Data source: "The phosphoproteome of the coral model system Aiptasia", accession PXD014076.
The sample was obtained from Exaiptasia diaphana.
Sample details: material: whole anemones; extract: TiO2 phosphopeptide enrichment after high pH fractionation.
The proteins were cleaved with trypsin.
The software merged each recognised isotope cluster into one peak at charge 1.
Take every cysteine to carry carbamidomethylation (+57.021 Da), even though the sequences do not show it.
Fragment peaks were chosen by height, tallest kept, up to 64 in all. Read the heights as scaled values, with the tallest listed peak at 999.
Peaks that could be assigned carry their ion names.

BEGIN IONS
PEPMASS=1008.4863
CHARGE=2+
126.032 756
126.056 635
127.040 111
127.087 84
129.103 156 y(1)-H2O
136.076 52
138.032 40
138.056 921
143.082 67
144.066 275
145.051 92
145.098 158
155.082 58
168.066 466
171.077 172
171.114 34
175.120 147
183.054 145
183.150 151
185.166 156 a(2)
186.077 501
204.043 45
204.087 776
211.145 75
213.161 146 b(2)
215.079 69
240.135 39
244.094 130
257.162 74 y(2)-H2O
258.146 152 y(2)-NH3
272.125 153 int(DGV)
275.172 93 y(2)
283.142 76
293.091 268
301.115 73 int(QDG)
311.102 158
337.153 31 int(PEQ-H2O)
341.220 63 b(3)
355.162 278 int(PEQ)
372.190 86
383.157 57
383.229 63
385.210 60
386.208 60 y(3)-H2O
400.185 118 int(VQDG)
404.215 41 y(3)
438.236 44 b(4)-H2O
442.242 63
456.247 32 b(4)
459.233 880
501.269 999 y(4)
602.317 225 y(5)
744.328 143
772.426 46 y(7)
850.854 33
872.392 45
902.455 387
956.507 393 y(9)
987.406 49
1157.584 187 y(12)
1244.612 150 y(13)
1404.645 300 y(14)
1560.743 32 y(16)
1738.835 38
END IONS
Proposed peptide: IVQDGVCSGGSPSGLTPEQK
Reliability: confident
Molecular formula: C83H138N24O32S
Mass error: -2.4 ppm
Explained intensity: 32%
Backbone bonds with an ion: 12 of 19
Protein's organism: Exaiptasia diaphana
Stretches of unproven order: I1-V2, G5-V6, G9-S11, P12-S13, G14-L15, Q19-K20